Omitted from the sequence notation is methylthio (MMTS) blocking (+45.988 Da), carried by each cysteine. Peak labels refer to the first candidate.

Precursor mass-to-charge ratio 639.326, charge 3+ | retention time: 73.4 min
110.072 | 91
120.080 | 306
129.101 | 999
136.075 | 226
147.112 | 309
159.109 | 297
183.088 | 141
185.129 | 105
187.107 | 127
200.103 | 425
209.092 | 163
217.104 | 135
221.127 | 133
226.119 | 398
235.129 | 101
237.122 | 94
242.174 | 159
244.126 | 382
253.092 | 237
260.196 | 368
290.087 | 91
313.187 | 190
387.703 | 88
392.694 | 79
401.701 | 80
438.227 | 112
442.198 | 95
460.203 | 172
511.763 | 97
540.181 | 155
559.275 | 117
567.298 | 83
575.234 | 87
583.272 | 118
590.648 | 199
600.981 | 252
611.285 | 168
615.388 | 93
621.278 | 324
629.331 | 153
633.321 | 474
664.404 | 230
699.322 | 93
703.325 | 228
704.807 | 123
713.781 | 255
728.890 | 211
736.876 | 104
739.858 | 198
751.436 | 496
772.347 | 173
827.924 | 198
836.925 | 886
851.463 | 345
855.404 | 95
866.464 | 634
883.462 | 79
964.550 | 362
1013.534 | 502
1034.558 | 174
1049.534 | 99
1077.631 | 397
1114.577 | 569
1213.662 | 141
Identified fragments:
120.080 → imm F
129.101 → y1-H2O
136.075 → imm Y
147.112 → y1
185.129 → int. AI
226.119 → b2-H2O
244.126 → b2
260.196 → y2
392.694 → b7-H2O++
401.701 → b7++
442.198 → b4-H2O
460.203 → b4
575.234 → b5
583.272 → b10++
600.981 → y16+++
633.321 → prec-H2O+++
664.404 → y6
703.325 → b6
728.890 → y13++
751.436 → y7
772.347 → b14++
827.924 → y15-H2O++
836.925 → y15++
866.464 → y8
1013.534 → y9
1114.577 → y10
1213.662 → y11
ID: DKTDDKVTFDSGYAILK, almost certain
Mods: none
Calculated mass: 1914.9575 Da
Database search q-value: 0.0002
Observed mass: 1914.956 Da
Stretches of unproven order: T3-D4, G12-A14

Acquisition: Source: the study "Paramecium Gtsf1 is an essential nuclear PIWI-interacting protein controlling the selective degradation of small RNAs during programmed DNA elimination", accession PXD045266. The analysed material came from Paramecium triaurelia. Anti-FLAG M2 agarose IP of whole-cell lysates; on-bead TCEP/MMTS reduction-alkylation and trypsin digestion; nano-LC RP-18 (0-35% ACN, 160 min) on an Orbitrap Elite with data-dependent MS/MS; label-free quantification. Conditions of this sample: strain: 51; material: whole cells; time: about 1.5 h before onset of autogamy; extract: anti-FLAG immunoprecipitation. The peptides come from proteins digested with trypsin. MS used: LTQ Orbitrap Elite.